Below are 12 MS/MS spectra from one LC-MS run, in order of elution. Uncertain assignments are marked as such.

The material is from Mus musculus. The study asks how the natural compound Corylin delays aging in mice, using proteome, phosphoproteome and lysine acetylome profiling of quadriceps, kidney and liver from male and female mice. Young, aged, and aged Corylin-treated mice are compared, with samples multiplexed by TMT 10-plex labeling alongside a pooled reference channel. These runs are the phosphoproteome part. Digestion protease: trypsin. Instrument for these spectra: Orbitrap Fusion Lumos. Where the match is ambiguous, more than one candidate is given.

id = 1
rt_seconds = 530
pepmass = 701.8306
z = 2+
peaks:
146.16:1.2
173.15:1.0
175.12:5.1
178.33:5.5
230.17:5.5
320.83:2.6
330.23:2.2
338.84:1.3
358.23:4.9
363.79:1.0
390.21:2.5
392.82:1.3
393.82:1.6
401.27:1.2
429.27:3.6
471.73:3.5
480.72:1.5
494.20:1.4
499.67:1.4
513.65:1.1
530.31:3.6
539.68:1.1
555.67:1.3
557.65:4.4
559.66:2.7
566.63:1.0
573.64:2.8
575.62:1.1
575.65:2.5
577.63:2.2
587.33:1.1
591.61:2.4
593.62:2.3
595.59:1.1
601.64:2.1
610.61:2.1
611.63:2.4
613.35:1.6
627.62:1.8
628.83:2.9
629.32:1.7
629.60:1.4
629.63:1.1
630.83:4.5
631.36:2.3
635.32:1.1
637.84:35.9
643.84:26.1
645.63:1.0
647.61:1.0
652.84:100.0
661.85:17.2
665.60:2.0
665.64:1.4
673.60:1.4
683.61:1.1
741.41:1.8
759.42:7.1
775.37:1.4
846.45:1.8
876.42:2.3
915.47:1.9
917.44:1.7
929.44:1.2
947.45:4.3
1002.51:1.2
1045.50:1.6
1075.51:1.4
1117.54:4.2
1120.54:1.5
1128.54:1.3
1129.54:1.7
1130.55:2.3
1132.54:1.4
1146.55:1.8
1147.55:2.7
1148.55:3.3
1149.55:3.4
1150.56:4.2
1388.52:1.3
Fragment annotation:
- 175.12: y1
- 390.21: y3
- 358.23: b1
- 429.27: b2
- 530.31: b3
- 631.36: b4
- 759.42: b5
- 846.45: b6
- 775.37: y7-H3PO4
- 876.42: y8-H3PO4
- 947.45: y9-H3PO4
- 613.35: b4-H2O
- 741.41: b5-H2O
- 915.47: b7-H3PO4
- 1002.51: b8-H3PO4
- 330.23: a1
- 401.27: a2
- 652.84: prec-H3PO4++
- 230.17: cleaved tag
Candidate: (+229.16)-QATTQSS(+79.97)SQR (good)
Chemical formula: C49[13C]4H93N17[15N]O24P | Calculated mass: 1401.6452 Da | Precursor error: +1.0 ppm | Protein's organism: Mus musculus | Order not shown by the fragments: S8-Q9

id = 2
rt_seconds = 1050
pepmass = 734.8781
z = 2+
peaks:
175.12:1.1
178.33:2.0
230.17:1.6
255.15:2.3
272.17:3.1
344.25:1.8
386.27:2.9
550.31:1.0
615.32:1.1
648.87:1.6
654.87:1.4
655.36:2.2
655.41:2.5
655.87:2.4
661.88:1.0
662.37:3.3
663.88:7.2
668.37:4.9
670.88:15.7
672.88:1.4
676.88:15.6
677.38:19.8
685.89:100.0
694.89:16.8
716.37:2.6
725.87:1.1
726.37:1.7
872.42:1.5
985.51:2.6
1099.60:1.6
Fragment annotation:
- 175.12: y1
- 272.17: y2
- 615.32: y6
- 716.37: y7
- 386.27: b1
- 255.15: y2-NH3
- 872.42: y9-H3PO4
- 985.51: y10-H3PO4
- 655.41: b4-H3PO4
- 1099.60: b9-H3PO4
- 550.31: b9-H3PO4++
- 685.89: prec-H3PO4++
- 725.87: prec-H2O++
- 726.37: prec-NH3++
- 230.17: cleaved tag
Candidate: (+229.16)-RLSS(+79.97)TGGQTPR (tentative) / (+229.16)-RLS(+79.97)STGGQTPR (tentative)
The fragments leave the site open.
Protein's organism: Mus musculus

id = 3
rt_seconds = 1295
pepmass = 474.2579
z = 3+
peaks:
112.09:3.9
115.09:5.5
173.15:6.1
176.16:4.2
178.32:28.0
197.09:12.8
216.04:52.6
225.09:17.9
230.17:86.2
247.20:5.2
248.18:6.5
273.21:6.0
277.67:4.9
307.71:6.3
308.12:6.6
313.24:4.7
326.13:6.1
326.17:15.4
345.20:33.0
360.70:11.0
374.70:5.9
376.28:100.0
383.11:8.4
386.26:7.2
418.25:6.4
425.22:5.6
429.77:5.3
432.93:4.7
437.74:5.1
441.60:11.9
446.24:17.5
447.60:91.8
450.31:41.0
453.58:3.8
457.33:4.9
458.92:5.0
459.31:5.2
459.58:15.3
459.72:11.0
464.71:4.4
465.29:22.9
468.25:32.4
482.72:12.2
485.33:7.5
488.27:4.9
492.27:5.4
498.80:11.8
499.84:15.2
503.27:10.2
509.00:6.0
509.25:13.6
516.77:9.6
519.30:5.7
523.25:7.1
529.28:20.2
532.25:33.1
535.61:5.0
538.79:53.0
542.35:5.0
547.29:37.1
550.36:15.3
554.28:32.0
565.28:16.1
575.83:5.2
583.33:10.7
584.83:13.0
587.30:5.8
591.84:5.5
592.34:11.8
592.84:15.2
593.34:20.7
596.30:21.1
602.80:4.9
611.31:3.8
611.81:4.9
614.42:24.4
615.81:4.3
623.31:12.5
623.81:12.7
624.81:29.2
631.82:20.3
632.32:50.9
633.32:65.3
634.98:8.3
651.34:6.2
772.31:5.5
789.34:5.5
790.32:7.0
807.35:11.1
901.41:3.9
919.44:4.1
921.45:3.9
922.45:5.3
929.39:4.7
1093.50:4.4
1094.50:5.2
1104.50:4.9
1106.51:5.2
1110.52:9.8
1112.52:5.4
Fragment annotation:
- 376.28: y1
- 437.74: y4++
- 488.27: y5++
- 538.79: y6++
- 345.20: b1
- 446.24: b2
- 547.29: b3
- 790.32: b4
- 523.25: b6++
- 457.33: y2-H2O
- 614.42: y3-NH3
- 307.71: y3-NH3++
- 529.28: b3-H2O
- 772.31: b4-H2O
- 929.39: b5-NH3
- 464.71: b5-H2O++
- 418.25: a2
- 519.30: a3
- 441.60: prec-H3PO4+++
- 468.25: prec-H2O+++
- 112.09: Imm-R-NH3
- 216.04: Imm-Y(ph)
- 230.17: cleaved tag
Candidate: (+229.16)-DTTY(+79.97)RVK(+229.16) (firm)
Chemical formula: C54[13C]8H104N13[15N]2O20P | Calculated mass: 1419.7529 Da | Precursor error: -0.7 ppm | Protein's organism: Mus musculus | Order not shown by the fragments: R5-V6

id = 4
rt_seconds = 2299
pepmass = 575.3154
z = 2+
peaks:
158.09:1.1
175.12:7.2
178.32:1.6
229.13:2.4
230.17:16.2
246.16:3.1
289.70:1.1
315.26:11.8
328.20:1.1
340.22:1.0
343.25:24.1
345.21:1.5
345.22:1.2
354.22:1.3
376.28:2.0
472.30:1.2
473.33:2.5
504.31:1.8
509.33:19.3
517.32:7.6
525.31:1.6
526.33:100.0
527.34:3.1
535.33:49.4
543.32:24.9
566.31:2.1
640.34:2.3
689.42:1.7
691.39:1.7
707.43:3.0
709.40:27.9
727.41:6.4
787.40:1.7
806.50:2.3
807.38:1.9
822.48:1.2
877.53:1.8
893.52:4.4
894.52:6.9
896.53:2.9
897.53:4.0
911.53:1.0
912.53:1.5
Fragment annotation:
- 175.12: y1
- 246.16: y2
- 345.22: y3
- 543.32: y5
- 807.38: y7
- 343.25: b1
- 158.09: y1-NH3
- 229.13: y2-NH3
- 328.20: y3-NH3
- 525.31: y5-H2O
- 709.40: y7-H3PO4
- 509.33: b3-H3PO4
- 707.43: b5-H3PO4
- 787.40: b5-H2O
- 806.50: b6-H3PO4
- 877.53: b7-H3PO4
- 315.26: a1
- 526.33: prec-H3PO4++
- 566.31: prec-H2O++
- 230.17: cleaved tag
Candidate: (+229.16)-LPS(+79.97)PTVAR (firm)
Chemical formula: C45[13C]4H86N12[15N]O16P | Calculated mass: 1148.6158 Da | Precursor error: +0.4 ppm | Protein's organism: Mus musculus | Order not shown by the fragments: P2-S3, P4-T5

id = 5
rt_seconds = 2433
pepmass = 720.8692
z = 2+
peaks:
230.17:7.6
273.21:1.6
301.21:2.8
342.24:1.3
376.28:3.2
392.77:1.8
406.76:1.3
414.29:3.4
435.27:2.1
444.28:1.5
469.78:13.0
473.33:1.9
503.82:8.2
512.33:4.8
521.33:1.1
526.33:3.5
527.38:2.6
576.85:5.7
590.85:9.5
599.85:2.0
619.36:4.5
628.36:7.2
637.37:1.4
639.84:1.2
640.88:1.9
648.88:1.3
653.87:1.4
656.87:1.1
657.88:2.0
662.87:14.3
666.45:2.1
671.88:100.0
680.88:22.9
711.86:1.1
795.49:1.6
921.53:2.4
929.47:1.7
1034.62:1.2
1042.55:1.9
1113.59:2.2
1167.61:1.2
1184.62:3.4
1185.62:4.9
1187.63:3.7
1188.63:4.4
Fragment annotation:
- 301.21: b1
- 414.29: b2
- 527.38: b3
- 406.76: b5++
- 435.27: b6++
- 639.84: b9++
- 929.47: y9-H3PO4
- 1042.55: y10-H3PO4
- 666.45: b4-NH3
- 795.49: b5-NH3
- 469.78: b7-H3PO4++
- 526.33: b8-H3PO4++
- 590.85: b9-H3PO4++
- 619.36: b10-H3PO4++
- 273.21: a1
- 671.88: prec-H3PO4++
- 711.86: prec-H2O++
- 230.17: cleaved tag
Candidate: (+229.16)-AIIREGS(+79.97)LEGS (firm)
Chemical formula: C55[13C]4H103N15[15N]O23P | Calculated mass: 1439.7224 Da | Precursor error: +1.0 ppm | Protein's organism: Mus musculus | Order not shown by the fragments: R4-E5, S7-E9, G10-S11

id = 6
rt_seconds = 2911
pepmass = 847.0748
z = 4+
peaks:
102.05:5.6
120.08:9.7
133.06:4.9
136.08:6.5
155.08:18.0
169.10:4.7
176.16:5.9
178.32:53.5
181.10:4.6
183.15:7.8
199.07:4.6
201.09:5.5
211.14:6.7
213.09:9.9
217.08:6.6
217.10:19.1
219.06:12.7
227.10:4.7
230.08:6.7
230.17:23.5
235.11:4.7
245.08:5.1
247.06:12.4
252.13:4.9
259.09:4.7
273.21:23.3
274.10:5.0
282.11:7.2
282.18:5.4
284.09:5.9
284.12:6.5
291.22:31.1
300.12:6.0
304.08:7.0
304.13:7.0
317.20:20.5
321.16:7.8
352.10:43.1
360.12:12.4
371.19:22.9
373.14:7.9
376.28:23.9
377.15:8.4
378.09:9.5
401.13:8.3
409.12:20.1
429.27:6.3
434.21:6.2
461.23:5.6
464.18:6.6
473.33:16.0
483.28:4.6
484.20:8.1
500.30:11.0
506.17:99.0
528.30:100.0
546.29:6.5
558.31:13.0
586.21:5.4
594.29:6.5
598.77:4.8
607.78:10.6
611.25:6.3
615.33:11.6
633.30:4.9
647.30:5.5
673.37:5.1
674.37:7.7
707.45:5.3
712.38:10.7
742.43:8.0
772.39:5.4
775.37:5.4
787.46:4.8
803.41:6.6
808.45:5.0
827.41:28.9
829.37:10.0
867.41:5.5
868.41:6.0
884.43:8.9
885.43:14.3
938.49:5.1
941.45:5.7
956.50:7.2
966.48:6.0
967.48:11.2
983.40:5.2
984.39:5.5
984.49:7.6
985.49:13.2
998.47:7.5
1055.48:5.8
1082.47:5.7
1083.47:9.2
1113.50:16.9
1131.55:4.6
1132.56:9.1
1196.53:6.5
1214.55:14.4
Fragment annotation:
- 352.10: y3
- 409.12: y4
- 506.17: y5
- 317.20: b1
- 528.30: b3
- 712.38: b5
- 827.41: b6
- 884.43: b7
- 941.45: b8
- 998.47: b9
- 1113.50: b10
- 1214.55: b11
- 1196.53: b11-H2O
- 500.30: a3
- 230.08: DGG internal
- 252.13: PGP internal
- 274.10: GDT internal
- 282.11: PSD-H2O internal
- 282.18: PLA internal
- 284.12: EPG internal
- 300.12: PSD internal
- 304.08: GPC(+45.99) internal
- 401.13: PGPC(+45.99) internal
- 102.05: Imm-E
- 230.17: cleaved tag
Candidate: (+229.16)-SPNPSDGGGDTPLAQS(+79.97)DEEDGDDGGAEPGPC(+45.99)S (fair) / (+229.16)-SPNPSDGGGDT(+79.97)PLAQSDEEDGDDGGAEPGPC(+45.99)S (speculative)
The fragments leave the site open.
Protein's organism: Mus musculus

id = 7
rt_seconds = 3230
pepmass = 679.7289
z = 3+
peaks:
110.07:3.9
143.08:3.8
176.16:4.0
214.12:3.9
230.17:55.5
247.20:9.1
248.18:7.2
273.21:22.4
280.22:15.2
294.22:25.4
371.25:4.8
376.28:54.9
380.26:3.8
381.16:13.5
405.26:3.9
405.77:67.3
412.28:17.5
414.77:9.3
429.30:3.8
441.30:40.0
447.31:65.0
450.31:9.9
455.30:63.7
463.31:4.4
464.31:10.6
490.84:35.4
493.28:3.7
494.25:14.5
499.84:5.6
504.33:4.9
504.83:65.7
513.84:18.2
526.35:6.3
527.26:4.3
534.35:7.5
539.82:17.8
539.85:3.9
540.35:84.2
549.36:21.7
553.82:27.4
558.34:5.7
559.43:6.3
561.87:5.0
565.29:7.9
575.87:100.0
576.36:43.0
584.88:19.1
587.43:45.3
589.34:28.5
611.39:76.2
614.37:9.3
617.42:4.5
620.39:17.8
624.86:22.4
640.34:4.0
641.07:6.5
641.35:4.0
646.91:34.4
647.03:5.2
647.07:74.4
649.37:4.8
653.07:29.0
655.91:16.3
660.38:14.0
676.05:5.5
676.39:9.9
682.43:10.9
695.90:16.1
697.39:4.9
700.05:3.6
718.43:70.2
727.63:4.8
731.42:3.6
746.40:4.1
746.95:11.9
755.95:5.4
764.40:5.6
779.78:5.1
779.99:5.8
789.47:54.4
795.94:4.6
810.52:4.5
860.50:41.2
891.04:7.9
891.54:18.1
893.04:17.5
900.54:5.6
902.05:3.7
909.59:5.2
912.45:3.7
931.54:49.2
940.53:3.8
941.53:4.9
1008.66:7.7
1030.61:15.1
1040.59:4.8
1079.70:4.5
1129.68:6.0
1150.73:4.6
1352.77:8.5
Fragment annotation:
- 376.28: y1
- 447.31: y2
- 576.36: y3
- 718.43: y5
- 789.47: y6
- 860.50: y7
- 931.54: y8
- 1030.61: y9
- 1129.68: y10
- 587.43: b1
- 294.22: b1++
- 371.25: b3++
- 553.82: b6++
- 589.34: b7++
- 624.86: b8++
- 660.38: b9++
- 695.90: b10++
- 731.42: b11++
- 795.94: b12++
- 429.30: y2-H2O
- 558.34: y3-H2O
- 1352.77: y13-H3PO4
- 810.52: b4-H3PO4
- 405.77: b4-H3PO4++
- 909.59: b5-H3PO4
- 455.30: b5-H3PO4++
- 1008.66: b6-H3PO4
- 504.83: b6-H3PO4++
- 1079.70: b7-H3PO4
- 540.35: b7-H3PO4++
- 1150.73: b8-H3PO4
- 575.87: b8-H3PO4++
- 611.39: b9-H3PO4++
- 646.91: b10-H3PO4++
- 682.43: b11-H3PO4++
- 746.95: b12-H3PO4++
- 559.43: a1
- 647.07: prec-H3PO4+++
- 143.08: AA internal
- 214.12: AAA internal
- 230.17: cleaved tag
Candidate: (+229.16)-K(+229.16)PGS(+79.97)VVAAAAAEAK(+229.16) (firm)
Chemical formula: C79[13C]12H157N19[15N]3O27P | Calculated mass: 2036.1640 Da | Precursor error: +0.4 ppm | Protein's organism: Mus musculus | Order not shown by the fragments: P2-G3

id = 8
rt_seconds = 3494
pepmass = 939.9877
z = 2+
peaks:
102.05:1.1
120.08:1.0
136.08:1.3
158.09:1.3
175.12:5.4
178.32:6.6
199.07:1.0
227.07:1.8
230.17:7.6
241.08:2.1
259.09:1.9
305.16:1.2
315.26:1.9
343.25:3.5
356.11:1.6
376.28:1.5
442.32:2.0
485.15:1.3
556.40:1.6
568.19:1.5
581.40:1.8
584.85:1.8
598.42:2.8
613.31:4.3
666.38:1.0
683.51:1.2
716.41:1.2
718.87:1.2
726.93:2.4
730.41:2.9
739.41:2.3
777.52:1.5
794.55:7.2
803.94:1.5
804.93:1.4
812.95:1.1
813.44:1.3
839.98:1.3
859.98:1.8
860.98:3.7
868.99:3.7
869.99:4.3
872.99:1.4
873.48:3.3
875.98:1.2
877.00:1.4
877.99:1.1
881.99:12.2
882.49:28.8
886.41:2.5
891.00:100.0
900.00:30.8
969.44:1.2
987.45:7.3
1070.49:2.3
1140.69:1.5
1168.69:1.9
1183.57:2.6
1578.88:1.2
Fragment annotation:
- 175.12: y1
- 613.31: y4
- 886.41: y7
- 987.45: y8
- 343.25: b1
- 442.32: b2
- 598.42: b3
- 158.09: y1-NH3
- 305.16: y2-NH3
- 969.44: y8-H2O
- 1070.49: y9-H3PO4
- 1183.57: y10-H3PO4
- 581.40: b3-NH3
- 794.55: b5-H3PO4
- 1168.69: b9-H3PO4
- 584.85: b9-H3PO4++
- 666.38: b10-H3PO4++
- 730.41: b11-H3PO4++
- 803.94: b12-H3PO4++
- 315.26: a1
- 891.00: prec-H3PO4++
- 102.05: Imm-E
- 120.08: Imm-F
- 136.08: Imm-Y
- 230.17: cleaved tag
Candidate: (+229.16)-IVRLT(+79.97)TGSEYQFR (good)
Chemical formula: C78[13C]4H133N21[15N]O26P | Calculated mass: 1877.9604 Da | Precursor error: +0.3 ppm | Protein's organism: Mus musculus | Order not shown by the fragments: L4-T5, G7-E9, Y10-F12

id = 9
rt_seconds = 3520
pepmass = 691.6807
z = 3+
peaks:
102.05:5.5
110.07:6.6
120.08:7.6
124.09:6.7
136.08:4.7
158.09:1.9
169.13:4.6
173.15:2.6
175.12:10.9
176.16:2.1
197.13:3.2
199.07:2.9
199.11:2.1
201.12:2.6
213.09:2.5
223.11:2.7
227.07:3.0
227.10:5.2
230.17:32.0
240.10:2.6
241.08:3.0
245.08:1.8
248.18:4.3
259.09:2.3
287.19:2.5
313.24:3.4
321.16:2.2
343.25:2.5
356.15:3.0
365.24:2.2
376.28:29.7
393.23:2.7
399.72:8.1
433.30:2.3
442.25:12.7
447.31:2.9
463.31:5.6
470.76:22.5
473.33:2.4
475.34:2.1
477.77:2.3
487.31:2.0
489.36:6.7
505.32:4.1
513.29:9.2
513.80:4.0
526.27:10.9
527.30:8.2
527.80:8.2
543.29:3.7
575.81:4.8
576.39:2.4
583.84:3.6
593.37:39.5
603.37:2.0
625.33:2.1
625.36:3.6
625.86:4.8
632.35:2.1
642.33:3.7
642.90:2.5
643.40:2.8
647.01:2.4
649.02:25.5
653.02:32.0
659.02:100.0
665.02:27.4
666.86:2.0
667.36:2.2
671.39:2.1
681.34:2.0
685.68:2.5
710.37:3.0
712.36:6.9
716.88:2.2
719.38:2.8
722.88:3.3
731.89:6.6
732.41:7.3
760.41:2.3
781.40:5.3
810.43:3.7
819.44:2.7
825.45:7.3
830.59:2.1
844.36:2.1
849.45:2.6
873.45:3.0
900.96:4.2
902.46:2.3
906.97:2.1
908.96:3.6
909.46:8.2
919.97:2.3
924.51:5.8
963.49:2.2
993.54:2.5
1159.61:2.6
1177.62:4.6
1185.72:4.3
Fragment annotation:
- 175.12: y1
- 625.33: y5
- 712.36: y6
- 825.45: y7
- 924.51: y8
- 287.19: b1
- 513.29: b3
- 642.33: b4
- 399.72: b5++
- 681.34: b10++
- 158.09: y1-NH3
- 321.16: y2-NH3
- 993.54: y9-H3PO4
- 1177.62: y11-H3PO4
- 667.36: y12-H3PO4++
- 731.89: y13-H3PO4++
- 781.40: b5-NH3
- 526.27: b8-H3PO4++
- 575.81: b9-H3PO4++
- 632.35: b10-H3PO4++
- 719.38: b12-H3PO4++
- 819.44: b14-H3PO4++
- 659.02: prec-H3PO4+++
- 685.68: prec-H2O+++
- 356.15: PEE internal
- 102.05: Imm-E
- 136.08: Imm-Y
- 230.17: cleaved tag
Candidate: (+229.16)-GPEERPSS(+79.97)VLSSLSYR (fair) / (+229.16)-GPEERPS(+79.97)SVLSSLSYR (speculative)
The fragments leave the site open.
Protein's organism: Mus musculus

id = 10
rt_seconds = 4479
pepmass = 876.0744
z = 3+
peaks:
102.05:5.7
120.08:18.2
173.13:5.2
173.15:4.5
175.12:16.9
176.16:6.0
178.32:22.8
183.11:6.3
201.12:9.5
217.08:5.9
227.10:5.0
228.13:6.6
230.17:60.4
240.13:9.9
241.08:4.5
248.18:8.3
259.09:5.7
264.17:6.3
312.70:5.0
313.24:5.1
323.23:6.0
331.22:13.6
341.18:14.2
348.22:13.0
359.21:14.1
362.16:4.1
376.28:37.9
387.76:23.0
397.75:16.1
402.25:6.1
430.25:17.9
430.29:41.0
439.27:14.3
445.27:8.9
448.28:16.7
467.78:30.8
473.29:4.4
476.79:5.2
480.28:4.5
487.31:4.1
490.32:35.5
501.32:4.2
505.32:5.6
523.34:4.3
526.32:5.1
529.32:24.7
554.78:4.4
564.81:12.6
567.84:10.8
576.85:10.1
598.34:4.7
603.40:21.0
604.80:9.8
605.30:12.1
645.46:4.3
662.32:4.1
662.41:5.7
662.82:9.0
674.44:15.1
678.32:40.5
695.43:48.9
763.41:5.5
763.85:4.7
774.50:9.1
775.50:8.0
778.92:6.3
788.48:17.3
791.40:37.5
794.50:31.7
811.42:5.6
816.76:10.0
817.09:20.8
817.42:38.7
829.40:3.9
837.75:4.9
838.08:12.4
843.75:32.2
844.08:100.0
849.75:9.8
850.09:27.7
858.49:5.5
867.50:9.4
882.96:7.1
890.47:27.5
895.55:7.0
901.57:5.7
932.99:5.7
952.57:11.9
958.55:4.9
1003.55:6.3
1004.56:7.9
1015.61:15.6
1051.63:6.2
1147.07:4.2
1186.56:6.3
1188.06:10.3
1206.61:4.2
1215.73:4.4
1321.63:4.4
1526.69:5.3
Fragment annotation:
- 175.12: y1
- 645.46: y3
- 323.23: y3++
- 774.50: y4
- 387.76: y4++
- 445.27: y5++
- 359.21: b1
- 430.25: b2
- 529.32: b3
- 678.32: b4
- 791.40: b5
- 890.47: b6
- 1003.55: b7
- 958.55: y6-H3PO4
- 604.80: y8-H3PO4++
- 662.32: y9-H3PO4++
- 331.22: a1
- 402.25: a2
- 501.32: a3
- 763.41: a5
- 362.16: VC(+45.99)I internal
- 102.05: Imm-E
- 230.17: cleaved tag
- 605.30: y8-H3PO4++ 13C
- 1004.56: b7 13C
Candidate: (+229.16)-EAVC(+45.99)IVLSDDTC(+45.99)S(+79.97)DEK(+229.16)IR (good) / (+229.16)-EAVC(+45.99)IVLSDDT(+79.97)C(+45.99)SDEK(+229.16)IR (speculative)
The fragments leave the site open.
Chemical formula: C99[13C]8H183N24[15N]2O39PS4 | Calculated mass: 2625.1965 Da | Precursor error: +1.8 ppm | Protein's organism: Mus musculus | Order not shown by the fragments: S8-S13, K16-I17
Likely co-fragmented peptide: (+229.16)-TVPPAVTGVTFLSGGQSEEEASINLNAINK(+229.16) (4+, m/z 876.23): y1 376.28, b2 430.29, y2 490.32, y3 603.40, y4 674.44, b5 695.43, y5 788.48, b6 794.50, b7 895.55, y6 901.57, b8 952.57, y7 1015.61, b9 1051.63, y9 1215.73

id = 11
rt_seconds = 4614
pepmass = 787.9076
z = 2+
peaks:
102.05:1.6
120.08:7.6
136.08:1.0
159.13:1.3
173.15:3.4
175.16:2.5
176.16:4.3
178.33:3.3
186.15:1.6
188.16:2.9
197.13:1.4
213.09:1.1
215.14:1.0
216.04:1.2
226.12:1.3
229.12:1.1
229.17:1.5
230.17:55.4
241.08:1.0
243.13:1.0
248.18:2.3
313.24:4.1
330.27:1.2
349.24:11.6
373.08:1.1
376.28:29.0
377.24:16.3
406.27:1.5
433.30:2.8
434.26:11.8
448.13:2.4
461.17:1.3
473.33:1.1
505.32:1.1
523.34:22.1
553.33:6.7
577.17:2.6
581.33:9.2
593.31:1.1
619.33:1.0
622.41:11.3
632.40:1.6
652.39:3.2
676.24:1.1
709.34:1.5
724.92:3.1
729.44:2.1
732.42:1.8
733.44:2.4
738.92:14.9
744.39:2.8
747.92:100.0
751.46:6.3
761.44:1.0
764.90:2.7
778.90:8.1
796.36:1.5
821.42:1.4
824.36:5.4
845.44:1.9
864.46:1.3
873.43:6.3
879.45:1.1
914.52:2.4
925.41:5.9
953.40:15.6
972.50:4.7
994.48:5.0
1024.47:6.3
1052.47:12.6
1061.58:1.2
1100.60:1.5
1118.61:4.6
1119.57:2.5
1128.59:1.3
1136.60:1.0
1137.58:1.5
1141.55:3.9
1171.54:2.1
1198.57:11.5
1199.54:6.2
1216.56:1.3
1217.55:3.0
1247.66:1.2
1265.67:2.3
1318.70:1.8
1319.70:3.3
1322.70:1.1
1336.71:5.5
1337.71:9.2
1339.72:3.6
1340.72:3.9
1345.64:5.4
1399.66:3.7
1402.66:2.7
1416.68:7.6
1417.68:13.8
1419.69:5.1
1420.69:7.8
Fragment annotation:
- 376.28: y1
- 523.34: y2
- 622.41: y3
- 751.46: y4
- 994.48: y5
- 1141.55: y6
- 1198.57: y7
- 377.24: b1
- 434.26: b2
- 581.33: b3
- 824.36: b4
- 953.40: b5
- 1052.47: b6
- 1199.54: b7
- 733.44: y4-H2O
- 349.24: a1
- 406.27: a2
- 553.33: a3
- 796.36: a4
- 925.41: a5
- 1024.47: a6
- 1171.54: a7
- 738.92: prec-H3PO4++
- 778.90: prec-H2O++
- 448.13: GFY(+79.97) internal
- 577.17: GFY(+79.97)E internal
- 102.05: Imm-E
- 120.08: Imm-F
- 136.08: Imm-Y
- 216.04: Imm-Y(ph)
- 230.17: cleaved tag
Candidate: (+229.16)-FGFY(+79.97)EVFK(+229.16) (firm)
Chemical formula: C70[13C]8H110N11[15N]2O19P | Calculated mass: 1573.7988 Da | Precursor error: +1.2 ppm | Protein's organism: Mus musculus | Order not shown by the fragments: none

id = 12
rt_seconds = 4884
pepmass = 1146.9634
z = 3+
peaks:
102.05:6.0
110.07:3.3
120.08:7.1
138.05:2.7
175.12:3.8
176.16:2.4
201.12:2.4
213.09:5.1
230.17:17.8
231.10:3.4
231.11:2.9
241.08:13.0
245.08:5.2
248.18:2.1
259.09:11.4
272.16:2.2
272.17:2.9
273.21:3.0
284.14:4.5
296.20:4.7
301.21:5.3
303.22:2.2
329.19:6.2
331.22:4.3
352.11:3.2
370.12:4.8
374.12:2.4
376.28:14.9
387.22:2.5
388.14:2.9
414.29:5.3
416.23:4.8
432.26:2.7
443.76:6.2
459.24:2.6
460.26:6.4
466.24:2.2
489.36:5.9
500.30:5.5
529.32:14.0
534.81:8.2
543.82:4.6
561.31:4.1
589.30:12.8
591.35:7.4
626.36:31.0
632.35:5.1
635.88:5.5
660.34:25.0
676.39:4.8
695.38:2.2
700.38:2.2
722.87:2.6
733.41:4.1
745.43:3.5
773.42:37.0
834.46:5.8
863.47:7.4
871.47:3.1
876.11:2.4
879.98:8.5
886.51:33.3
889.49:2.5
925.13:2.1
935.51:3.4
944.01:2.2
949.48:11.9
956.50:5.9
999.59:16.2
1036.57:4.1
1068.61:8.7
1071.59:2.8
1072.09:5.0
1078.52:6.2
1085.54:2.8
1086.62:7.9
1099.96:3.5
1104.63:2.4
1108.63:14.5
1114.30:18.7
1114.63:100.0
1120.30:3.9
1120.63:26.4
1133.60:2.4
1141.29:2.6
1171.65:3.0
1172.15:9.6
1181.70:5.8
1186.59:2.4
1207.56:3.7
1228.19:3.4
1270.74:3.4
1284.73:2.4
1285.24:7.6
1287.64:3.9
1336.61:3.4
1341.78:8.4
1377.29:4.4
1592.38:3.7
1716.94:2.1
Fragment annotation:
- 175.12: y1
- 272.17: y2
- 329.19: y3
- 416.23: y4
- 626.36: y6
- 331.22: b1
- 460.26: b2
- 589.30: b3
- 660.34: b4
- 773.42: b5
- 886.51: b6
- 999.59: b7
- 1086.62: b8
- 1270.74: b10
- 1341.78: b11
- 695.38: y7-H3PO4
- 863.47: y9-H3PO4
- 879.98: y18-H3PO4++
- 944.01: y19-H3PO4++
- 1071.59: y22-H3PO4++
- 1171.65: y24-H3PO4++
- 1228.19: y25-H3PO4++
- 1284.73: y26-H3PO4++
- 1068.61: b8-H2O
- 1181.70: b9-H2O
- 303.22: a1
- 432.26: a2
- 561.31: a3
- 632.35: a4
- 745.43: a5
- 1114.30: prec-H3PO4+++
- 1141.29: prec-NH3+++
- 272.16: SLA internal
- 102.05: Imm-E
- 230.17: cleaved tag
- 1072.09: y22-H3PO4++ 13C
Candidate: (+229.16)-TEEAILISLAALQPGLTQVGSRPAS(+79.97)PLSGPR (firm)
Chemical formula: C145[13C]4H254N40[15N]O49P | Calculated mass: 3437.8486 Da | Precursor error: +5.7 ppm | Protein's organism: Mus musculus | Order not shown by the fragments: L9-A10, L12-S25, P26-L27